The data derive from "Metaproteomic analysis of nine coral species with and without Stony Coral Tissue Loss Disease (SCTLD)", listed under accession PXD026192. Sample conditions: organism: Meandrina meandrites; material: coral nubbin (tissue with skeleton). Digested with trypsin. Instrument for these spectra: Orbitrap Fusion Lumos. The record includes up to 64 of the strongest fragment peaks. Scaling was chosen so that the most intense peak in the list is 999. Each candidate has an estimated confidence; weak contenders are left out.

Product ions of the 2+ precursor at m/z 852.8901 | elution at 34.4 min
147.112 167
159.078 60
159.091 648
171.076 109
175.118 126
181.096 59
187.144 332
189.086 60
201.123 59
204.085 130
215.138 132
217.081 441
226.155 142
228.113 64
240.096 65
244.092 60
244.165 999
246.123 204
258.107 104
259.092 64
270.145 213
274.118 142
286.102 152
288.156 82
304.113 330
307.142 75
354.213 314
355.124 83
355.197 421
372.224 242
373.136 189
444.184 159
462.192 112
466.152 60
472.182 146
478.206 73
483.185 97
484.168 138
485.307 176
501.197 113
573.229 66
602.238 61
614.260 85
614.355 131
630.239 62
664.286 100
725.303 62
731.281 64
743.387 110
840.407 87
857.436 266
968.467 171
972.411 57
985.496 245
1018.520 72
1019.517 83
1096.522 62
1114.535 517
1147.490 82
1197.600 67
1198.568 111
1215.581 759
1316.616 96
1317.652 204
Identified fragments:
ion	m/z
y1 +K	147.112
y2 +P	244.165
y3 +Q	372.224
y4 +I	485.307
y5 +E	614.355
y6 +E	743.387
y7 +N	857.436
y8 +Q	985.496
y9 +E	1114.535
y10 +T	1215.581
b2 +TD	217.081
b3 +S	304.113
y2-H2O	226.155
y3-H2O	354.213
y3-NH3	355.197
y7-NH3	840.407
y8-NH3	968.467
y9-H2O	1096.522
b3-H2O	286.102
b4-H2O	472.182
b5-H2O	573.229
a2	189.086
int EQ-H2O	240.096
int NE	244.092
int SW-CO	246.123
int EQ	258.107
int EE	259.092
int SW	274.118
int NEE-H2O	355.124
int NEE	373.136
int EQNE	501.197
W immonium	159.091
Putative peptide: TDSWTEQNEEIQPK 0.99
Modifications: none; Elemental formula: C72H109N19O29; Error: +1.0 ppm; Neutral mass: 1703.766 Da